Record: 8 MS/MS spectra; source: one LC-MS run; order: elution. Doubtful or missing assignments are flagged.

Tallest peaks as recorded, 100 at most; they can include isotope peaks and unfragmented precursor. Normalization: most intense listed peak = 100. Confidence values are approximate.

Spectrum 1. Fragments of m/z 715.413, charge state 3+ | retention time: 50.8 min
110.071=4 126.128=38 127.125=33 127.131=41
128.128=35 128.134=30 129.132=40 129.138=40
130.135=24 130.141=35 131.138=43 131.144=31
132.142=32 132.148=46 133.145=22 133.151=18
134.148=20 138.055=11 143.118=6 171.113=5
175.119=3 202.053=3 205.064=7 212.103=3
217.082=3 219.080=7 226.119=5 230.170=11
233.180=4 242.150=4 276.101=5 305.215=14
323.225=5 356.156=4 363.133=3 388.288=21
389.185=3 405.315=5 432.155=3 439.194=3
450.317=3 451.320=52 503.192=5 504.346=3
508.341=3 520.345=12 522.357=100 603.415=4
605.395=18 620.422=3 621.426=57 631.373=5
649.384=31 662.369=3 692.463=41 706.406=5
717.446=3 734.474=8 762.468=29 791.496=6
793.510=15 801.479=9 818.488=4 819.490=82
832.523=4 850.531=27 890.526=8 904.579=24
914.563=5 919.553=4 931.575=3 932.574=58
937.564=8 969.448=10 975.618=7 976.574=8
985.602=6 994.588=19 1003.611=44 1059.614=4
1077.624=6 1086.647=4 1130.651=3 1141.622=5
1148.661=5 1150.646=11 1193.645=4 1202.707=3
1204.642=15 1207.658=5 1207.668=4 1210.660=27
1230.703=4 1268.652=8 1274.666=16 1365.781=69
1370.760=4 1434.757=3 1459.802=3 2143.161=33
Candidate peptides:
#1 K[+304.2071]SEIGIAM[+15.9949]GSGTAVAK[+304.2071] 0.99
Formula: C80[13C]14H164N20[15N]4O29S
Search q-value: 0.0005
Residues the ladder does not order: K1-S2
Assigned peaks: 522.36 -> y2, 819.49 -> b5, 932.57 -> b6, 621.43 -> y3, 451.32 -> y1, 132.15 -> tag reporter, 1003.61 -> b7, 131.14 -> tag reporter, 127.13 -> tag reporter, 692.46 -> y4, 129.13 -> tag reporter, 129.14 -> tag reporter, 126.13 -> tag reporter, 128.13 -> tag reporter, 130.14 -> tag reporter, 127.13 -> tag reporter, 132.14 -> tag reporter, 131.14 -> tag reporter, 649.38 -> b3, 128.13 -> tag reporter, 762.47 -> b4, 850.53 -> y6, 904.58 -> a6, 130.14 -> tag reporter, 133.15 -> tag reporter, 134.15 -> tag reporter, 994.59 -> y8, 133.15 -> tag reporter, 793.51 -> y5, 305.22 -> intact tag, 520.35 -> b2, 1150.65 -> b8, 801.48 -> b5-H2O, 976.57 -> y8-H2O, 937.56 -> y7, 734.47 -> a4, 219.08 -> AM[+15.9949] internal, 205.06 -> M[+15.9949]G internal, 975.62 -> a7, 985.60 -> b7-H2O, 1077.62 -> y9-CH4SO, 143.12 -> IG-CO internal, 791.50 -> a5, 1148.66 -> y10-CH4SO, 171.11 -> IG internal, 914.56 -> b6-H2O, 276.10 -> AM[+15.9949]G internal, 631.37 -> b3-H2O, 405.32 -> a1, 1141.62 -> y9, 242.15 -> GIA internal, 1086.65 -> b8-CH4SO, 1230.70 -> b10-CH4SO, 832.52 -> y6-H2O, 603.42 -> y3-H2O, 919.55 -> y7-H2O, 1207.67 -> b9, 1434.76 -> b12-H2O, 504.35 -> y2-H2O, 389.19 -> GIAM[+15.9949] internal, 217.08 -> SE internal, 363.13 -> AM[+15.9949]GS internal, 1459.80 -> b13-CH4SO

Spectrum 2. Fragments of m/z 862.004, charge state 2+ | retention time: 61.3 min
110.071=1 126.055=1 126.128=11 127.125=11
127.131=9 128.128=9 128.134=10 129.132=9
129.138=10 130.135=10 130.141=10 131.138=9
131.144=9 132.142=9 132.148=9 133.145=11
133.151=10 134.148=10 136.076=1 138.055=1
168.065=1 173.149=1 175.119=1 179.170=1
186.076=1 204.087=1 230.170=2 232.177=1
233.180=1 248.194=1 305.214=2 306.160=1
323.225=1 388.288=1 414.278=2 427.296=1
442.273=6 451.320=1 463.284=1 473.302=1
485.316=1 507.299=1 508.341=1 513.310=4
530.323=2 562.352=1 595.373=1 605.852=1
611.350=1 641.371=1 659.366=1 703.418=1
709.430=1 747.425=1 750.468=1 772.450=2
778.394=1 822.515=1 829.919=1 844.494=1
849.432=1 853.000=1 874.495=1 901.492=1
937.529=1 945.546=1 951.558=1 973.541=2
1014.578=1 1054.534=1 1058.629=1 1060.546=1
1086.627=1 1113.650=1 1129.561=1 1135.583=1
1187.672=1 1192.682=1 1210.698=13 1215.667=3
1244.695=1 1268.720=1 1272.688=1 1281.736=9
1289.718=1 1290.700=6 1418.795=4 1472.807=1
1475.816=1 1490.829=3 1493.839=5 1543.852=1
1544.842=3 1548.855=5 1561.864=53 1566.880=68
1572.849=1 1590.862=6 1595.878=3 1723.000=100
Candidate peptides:
#1 [+304.2071]-HAPVLELEGK[+304.2071] plus a sodium ion in place of a proton (+21.982 Da), site not determined 0.40
Assigned peaks: 1723.00 -> p, 1210.70 -> y8, 127.13 -> tag reporter, 133.15 -> tag reporter, 126.13 -> tag reporter, 133.15 -> tag reporter, 128.13 -> tag reporter, 130.14 -> tag reporter, 130.14 -> tag reporter, 129.14 -> tag reporter, 134.15 -> tag reporter, 131.14 -> tag reporter, 127.13 -> tag reporter, 131.14 -> tag reporter, 132.15 -> tag reporter, 1281.74 -> y9, 132.14 -> tag reporter, 128.13 -> tag reporter, 129.13 -> tag reporter, 442.27 -> b1, 513.31 -> b2, 1215.67 -> b8, 305.21 -> intact tag, 414.28 -> a1, 973.54 -> b6, 1187.67 -> a8, 508.34 -> y2, 853.00 -> p-H2O++, 1272.69 -> b9, 451.32 -> y1, 945.55 -> a6, 110.07 -> imm H, 485.32 -> a2, 1192.68 -> y8-H2O, 1014.58 -> y6, 750.47 -> y4, 901.49 -> y5, 709.43 -> b4, 1113.65 -> y7, 1058.63 -> a7, 822.52 -> b5, 1086.63 -> b7, 641.37 -> y9++, 1244.70 -> a9, 605.85 -> y8++

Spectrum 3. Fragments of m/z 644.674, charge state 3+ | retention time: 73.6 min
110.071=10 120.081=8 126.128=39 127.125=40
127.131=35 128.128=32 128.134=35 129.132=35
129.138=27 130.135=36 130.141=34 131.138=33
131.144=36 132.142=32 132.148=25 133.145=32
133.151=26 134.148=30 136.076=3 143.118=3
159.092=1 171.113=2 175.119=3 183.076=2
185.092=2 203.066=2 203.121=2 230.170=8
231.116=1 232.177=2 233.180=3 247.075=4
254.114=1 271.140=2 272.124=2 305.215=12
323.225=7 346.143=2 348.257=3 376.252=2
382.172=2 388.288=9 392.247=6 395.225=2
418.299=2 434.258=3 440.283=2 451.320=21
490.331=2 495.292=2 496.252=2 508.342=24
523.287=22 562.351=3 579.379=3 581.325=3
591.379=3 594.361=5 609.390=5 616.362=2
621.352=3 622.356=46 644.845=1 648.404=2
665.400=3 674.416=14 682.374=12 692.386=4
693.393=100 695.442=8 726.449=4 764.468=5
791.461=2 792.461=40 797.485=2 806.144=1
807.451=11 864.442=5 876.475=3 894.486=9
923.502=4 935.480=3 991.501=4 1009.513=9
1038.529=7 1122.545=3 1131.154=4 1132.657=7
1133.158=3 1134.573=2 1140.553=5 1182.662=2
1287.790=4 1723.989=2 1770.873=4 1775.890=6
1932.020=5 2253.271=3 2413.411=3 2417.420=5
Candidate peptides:
#1 [+304.2071]-SMVAVMDSDT[-18.0106]TGK[+304.2071] 0.80
#2 [+304.2071]-SMVAVMDSD[-18.0106]TTGK[+304.2071] 0.05
Too few site-determining ions to place the modification firmly.
Assigned peaks, assuming the first: 693.39 -> b4, 622.36 -> b3, 792.46 -> b5, 127.13 -> tag reporter, 126.13 -> tag reporter, 130.14 -> tag reporter, 131.14 -> tag reporter, 128.13 -> tag reporter, 129.13 -> tag reporter, 127.13 -> tag reporter, 130.14 -> tag reporter, 131.14 -> tag reporter, 128.13 -> tag reporter, 132.14 -> tag reporter, 133.15 -> tag reporter, 134.15 -> tag reporter, 129.14 -> tag reporter, 133.15 -> tag reporter, 132.15 -> tag reporter, 508.34 -> y2, 523.29 -> b2, 451.32 -> y1, 674.42 -> y4-H2O, 305.22 -> intact tag, 807.45 -> y5, 1009.51 -> y7, 894.49 -> y6, 1038.53 -> b7, 392.25 -> b1, 609.39 -> y3, 1932.02 -> p, 1140.55 -> y8, 764.47 -> a5, 594.36 -> a3, 991.50 -> y7-H2O, 923.50 -> b6, 247.08 -> MD internal, 665.40 -> a4, 591.38 -> y3-H2O, 1122.55 -> y8-H2O, 876.48 -> y6-H2O, 143.12 -> VA-CO internal, 185.09 -> T[-18.0106]T internal, 203.12 -> MV-CO internal, 346.14 -> VMD internal, 203.07 -> DS internal, 495.29 -> a2, 171.11 -> VA internal, 395.23 -> y5-H2O++, 496.25 -> y7-H2O++, 490.33 -> y2-H2O, 231.12 -> MV internal

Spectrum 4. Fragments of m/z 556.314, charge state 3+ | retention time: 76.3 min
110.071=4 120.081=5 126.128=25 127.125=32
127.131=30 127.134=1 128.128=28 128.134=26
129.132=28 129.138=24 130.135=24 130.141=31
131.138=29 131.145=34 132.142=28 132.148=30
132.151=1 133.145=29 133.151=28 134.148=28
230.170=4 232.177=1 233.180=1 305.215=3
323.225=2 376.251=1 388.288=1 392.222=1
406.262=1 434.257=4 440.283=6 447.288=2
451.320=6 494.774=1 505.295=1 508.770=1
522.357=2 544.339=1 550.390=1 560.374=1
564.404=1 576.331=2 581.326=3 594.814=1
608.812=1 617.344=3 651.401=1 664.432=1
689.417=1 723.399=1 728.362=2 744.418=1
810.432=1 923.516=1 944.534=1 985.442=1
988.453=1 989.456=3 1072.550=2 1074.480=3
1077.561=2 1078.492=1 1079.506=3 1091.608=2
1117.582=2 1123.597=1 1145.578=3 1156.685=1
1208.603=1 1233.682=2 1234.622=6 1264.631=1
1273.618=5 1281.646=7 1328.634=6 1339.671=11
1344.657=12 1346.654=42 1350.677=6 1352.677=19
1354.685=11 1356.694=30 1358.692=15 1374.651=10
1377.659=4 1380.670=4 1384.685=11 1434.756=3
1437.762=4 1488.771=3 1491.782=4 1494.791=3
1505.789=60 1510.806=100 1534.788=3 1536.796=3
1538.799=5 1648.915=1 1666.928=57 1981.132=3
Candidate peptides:
#1 [+304.2071]-EAAFSLAEAK[+304.2071] with a sodium ion in place of a proton (+21.982 Da); the site is not settled 0.40
Assigned peaks: 1666.93 -> p, 131.15 -> tag reporter, 127.13 -> tag reporter, 130.14 -> tag reporter, 127.13 -> tag reporter, 132.15 -> tag reporter, 133.15 -> tag reporter, 131.14 -> tag reporter, 128.13 -> tag reporter, 129.13 -> tag reporter, 133.15 -> tag reporter, 134.15 -> tag reporter, 132.14 -> tag reporter, 128.13 -> tag reporter, 126.13 -> tag reporter, 130.14 -> tag reporter, 129.14 -> tag reporter, 451.32 -> y1, 120.08 -> imm F, 434.26 -> b1, 1145.58 -> b8, 617.34 -> y9++, 305.22 -> intact tag, 1091.61 -> y7, 576.33 -> b3, 1117.58 -> a8, 522.36 -> y2, 1233.68 -> y9, 923.52 -> b6, 505.30 -> b2, 944.53 -> y6, 406.26 -> a1, 723.40 -> b4, 810.43 -> b5, 744.42 -> y4, 127.13 -> tag reporter, 132.15 -> tag reporter

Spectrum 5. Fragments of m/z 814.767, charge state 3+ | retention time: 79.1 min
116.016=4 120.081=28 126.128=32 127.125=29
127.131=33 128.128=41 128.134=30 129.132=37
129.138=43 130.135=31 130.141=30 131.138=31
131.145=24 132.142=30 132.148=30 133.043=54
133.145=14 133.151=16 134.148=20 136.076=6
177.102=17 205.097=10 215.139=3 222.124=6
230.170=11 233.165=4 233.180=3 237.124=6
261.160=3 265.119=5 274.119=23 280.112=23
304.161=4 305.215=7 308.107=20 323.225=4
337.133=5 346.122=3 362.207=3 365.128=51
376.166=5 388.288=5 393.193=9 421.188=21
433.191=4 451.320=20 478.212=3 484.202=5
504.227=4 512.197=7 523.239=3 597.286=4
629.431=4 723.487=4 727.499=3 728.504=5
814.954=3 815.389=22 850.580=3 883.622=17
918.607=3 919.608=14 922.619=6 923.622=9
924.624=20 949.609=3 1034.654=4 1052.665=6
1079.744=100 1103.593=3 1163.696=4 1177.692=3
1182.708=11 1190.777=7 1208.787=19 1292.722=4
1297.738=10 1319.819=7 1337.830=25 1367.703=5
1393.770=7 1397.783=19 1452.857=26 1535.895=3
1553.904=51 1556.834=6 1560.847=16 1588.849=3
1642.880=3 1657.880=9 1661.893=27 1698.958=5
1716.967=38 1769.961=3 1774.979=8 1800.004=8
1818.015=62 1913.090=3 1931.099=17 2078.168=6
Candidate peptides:
#1 GFC[+57.0215]FITYTDEEPVK[+304.2071]K[+304.2071] 0.99
Formula: C100[13C]14H174N20[15N]4O32S
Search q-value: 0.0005
Organism: Rattus norvegicus
Residues the ladder does not order: G1-F2, P12-V13
Assigned peaks: 1079.74 -> y4, 1818.02 -> y10, 133.04 -> imm C(cam), 365.13 -> b3, 1553.90 -> y8, 129.14 -> tag reporter, 128.13 -> tag reporter, 1716.97 -> y9, 129.13 -> tag reporter, 127.13 -> tag reporter, 126.13 -> tag reporter, 130.14 -> tag reporter, 131.14 -> tag reporter, 132.15 -> tag reporter, 132.14 -> tag reporter, 128.13 -> tag reporter, 130.14 -> tag reporter, 127.13 -> tag reporter, 120.08 -> imm F, 1452.86 -> y7, 1337.83 -> y6, 131.15 -> tag reporter, 280.11 -> FC[+57.0215]-CO internal, 421.19 -> C[+57.0215]FI internal, 134.15 -> tag reporter, 308.11 -> FC[+57.0215] internal, 451.32 -> y1, 1208.79 -> y5, 883.62 -> y2, 1931.10 -> y11, 177.10 -> a2, 133.15 -> tag reporter, 133.15 -> tag reporter, 205.10 -> b2, 1800.00 -> y10-H2O, 512.20 -> b4, 305.22 -> intact tag, 1319.82 -> y6-H2O, 1190.78 -> y5-H2O, 237.12 -> TY-CO internal, 2078.17 -> y12, 136.08 -> imm Y, 337.13 -> a3, 484.20 -> a4, 1698.96 -> y9-H2O, 265.12 -> TY internal, 233.17 -> FI-CO internal, 629.43 -> PVK[+304.2071] internal, 261.16 -> FI internal, 362.21 -> FIT internal, 346.12 -> TDE internal, 1535.90 -> y8-H2O, 1913.09 -> y11-H2O, 215.14 -> IT internal

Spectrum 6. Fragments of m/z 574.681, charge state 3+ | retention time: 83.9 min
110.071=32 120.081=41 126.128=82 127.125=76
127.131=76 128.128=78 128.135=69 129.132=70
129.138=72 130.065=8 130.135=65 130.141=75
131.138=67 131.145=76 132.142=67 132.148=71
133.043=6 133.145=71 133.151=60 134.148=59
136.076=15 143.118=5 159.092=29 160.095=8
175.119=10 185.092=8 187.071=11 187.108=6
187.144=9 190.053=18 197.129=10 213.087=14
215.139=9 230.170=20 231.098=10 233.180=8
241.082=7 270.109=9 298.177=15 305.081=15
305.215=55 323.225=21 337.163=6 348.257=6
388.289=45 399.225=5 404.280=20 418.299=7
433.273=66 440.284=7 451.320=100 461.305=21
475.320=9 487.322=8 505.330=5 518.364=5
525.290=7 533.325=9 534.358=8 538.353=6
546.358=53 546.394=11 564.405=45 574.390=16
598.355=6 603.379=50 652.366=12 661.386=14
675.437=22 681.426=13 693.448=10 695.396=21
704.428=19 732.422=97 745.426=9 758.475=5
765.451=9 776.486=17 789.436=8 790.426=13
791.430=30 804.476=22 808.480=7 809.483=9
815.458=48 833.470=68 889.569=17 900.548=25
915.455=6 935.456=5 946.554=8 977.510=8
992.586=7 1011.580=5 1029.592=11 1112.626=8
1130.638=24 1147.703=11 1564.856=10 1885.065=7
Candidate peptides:
#1 [+304.2071]-QLGETLT[-18.0106]ELK[+304.2071] 0.90
Formula: C65[13C]14H134N14[15N]4O23
Organism: Rattus norvegicus
Residues the ladder does not order: none
Assigned peaks: 451.32 -> y1, 732.42 -> b4, 126.13 -> tag reporter, 128.13 -> tag reporter, 127.13 -> tag reporter, 127.13 -> tag reporter, 131.15 -> tag reporter, 130.14 -> tag reporter, 129.14 -> tag reporter, 132.15 -> tag reporter, 133.15 -> tag reporter, 129.13 -> tag reporter, 128.14 -> tag reporter, 833.47 -> b5, 132.14 -> tag reporter, 131.14 -> tag reporter, 433.27 -> b1, 130.14 -> tag reporter, 133.15 -> tag reporter, 134.15 -> tag reporter, 305.22 -> intact tag, 546.36 -> b2, 603.38 -> b3, 815.46 -> b5-H2O, 564.41 -> y2, 675.44 -> y3-H2O, 704.43 -> a4, 776.49 -> y4, 889.57 -> y5, 298.18 -> TLT[-18.0106] internal, 213.09 -> T[-18.0106]E internal, 546.39 -> y2-H2O, 187.07 -> GE internal, 1029.59 -> b7, 197.13 -> LT[-18.0106] internal, 693.45 -> y3, 231.10 -> ET internal, 215.14 -> TL internal, 187.14 -> TL-CO internal, 946.55 -> b6, 185.09 -> T[-18.0106]E-CO internal, 758.48 -> y4-H2O, 518.36 -> a2, 1011.58 -> b7-H2O

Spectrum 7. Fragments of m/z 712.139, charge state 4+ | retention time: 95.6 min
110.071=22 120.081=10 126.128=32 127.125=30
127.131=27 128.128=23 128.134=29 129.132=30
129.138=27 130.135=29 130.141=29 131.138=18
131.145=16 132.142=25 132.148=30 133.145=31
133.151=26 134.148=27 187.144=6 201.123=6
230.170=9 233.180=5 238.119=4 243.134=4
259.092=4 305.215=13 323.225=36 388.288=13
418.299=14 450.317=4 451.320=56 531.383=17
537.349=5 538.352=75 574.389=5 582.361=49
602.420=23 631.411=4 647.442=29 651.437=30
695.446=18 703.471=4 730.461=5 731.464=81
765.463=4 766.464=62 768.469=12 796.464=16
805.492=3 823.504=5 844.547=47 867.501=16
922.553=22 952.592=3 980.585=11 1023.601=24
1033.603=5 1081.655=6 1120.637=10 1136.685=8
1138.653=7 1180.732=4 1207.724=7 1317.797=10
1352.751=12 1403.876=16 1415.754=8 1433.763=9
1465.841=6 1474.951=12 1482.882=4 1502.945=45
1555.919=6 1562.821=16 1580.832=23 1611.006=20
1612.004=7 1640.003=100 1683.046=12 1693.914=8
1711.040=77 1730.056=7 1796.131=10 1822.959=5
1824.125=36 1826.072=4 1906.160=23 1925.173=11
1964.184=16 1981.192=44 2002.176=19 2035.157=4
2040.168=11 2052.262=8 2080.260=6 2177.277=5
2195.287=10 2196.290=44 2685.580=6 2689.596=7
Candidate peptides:
#1 TLK[+304.2071]PGTMSPESFLEEAQIMK[+304.2071] 0.99
Formula: C114[13C]14H211N25[15N]4O38S2
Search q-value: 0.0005
Organism: Rattus norvegicus
Residues the ladder does not order: T1-K3, P4-M7, P9-S11, E15-A16
Assigned peaks: 451.32 -> y1, 582.36 -> y2, 126.13 -> tag reporter, 133.15 -> tag reporter, 132.15 -> tag reporter, 129.13 -> tag reporter, 127.13 -> tag reporter, 128.13 -> tag reporter, 647.44 -> b3, 130.14 -> tag reporter, 130.14 -> tag reporter, 129.14 -> tag reporter, 134.15 -> tag reporter, 127.13 -> tag reporter, 133.15 -> tag reporter, 132.14 -> tag reporter, 1580.83 -> b12, 128.13 -> tag reporter, 131.14 -> tag reporter, 695.45 -> y3, 131.15 -> tag reporter, 1562.82 -> b12-H2O, 305.22 -> intact tag, 120.08 -> imm F, 1120.64 -> b8, 1433.76 -> b11, 1415.75 -> b11-H2O, 1693.91 -> b13, 187.14 -> a2, 823.50 -> y4, 1033.60 -> b7, 1822.96 -> b14, 805.49 -> y4-H2O

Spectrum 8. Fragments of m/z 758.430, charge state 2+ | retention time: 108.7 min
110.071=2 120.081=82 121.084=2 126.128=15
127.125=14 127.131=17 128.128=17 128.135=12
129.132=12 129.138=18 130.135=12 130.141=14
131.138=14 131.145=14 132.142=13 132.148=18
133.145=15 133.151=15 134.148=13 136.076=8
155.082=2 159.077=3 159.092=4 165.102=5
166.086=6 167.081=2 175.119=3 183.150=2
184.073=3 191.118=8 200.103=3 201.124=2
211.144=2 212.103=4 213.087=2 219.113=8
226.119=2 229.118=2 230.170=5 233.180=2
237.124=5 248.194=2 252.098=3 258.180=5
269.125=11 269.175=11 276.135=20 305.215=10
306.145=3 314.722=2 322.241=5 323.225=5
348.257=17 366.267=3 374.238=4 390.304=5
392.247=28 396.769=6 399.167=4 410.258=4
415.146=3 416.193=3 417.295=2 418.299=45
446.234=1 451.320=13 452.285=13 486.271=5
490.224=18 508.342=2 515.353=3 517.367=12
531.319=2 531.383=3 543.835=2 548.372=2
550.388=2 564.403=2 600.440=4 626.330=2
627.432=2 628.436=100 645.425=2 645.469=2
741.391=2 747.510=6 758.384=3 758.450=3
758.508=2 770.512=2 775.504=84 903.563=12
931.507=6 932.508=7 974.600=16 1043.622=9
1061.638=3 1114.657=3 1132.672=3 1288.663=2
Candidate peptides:
#1 [+304.2071]-LPLFQASAFAF 0.99
Formula: C69[13C]7H111N13[15N]2O17
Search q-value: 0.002
Cleavage: one end was not made by the enzyme
Residues the ladder does not order: none
Assigned peaks: 628.44 -> b3, 775.50 -> b4, 120.08 -> imm F, 418.30 -> b1, 276.14 -> FQ internal, 129.14 -> tag reporter, 132.15 -> tag reporter, 128.13 -> tag reporter, 127.13 -> tag reporter, 974.60 -> b6, 133.15 -> tag reporter, 133.15 -> tag reporter, 126.13 -> tag reporter, 131.14 -> tag reporter, 127.13 -> tag reporter, 130.14 -> tag reporter, 131.15 -> tag reporter, 132.14 -> tag reporter, 134.15 -> tag reporter, 128.14 -> tag reporter, 129.13 -> tag reporter, 903.56 -> b5, 130.14 -> tag reporter, 305.22 -> intact tag, 1043.62 -> b7-H2O, 219.11 -> y2-H2O, 747.51 -> a4, 166.09 -> y1, 390.30 -> a1, 237.12 -> y2, 486.27 -> PLFQ internal, 600.44 -> a3, 200.10 -> QA internal, 1061.64 -> b7, 159.08 -> AS internal, 515.35 -> b2, 1132.67 -> b8, 1114.66 -> b8-H2O, 306.15 -> SAF internal, 121.08 -> imm F isotope, 211.14 -> PL internal, 183.15 -> PL-CO internal

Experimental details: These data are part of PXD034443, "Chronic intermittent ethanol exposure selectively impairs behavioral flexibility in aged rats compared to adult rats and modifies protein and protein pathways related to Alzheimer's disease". Sample organism: Rattus norvegicus. Sample conditions: material: hippocampus; time: young adult (8 weeks old at start); tmt mix: ethanol gavage and water gavage rats; fraction: 2. Enzyme: trypsin. What were the spectra measured on? Q Exactive HF.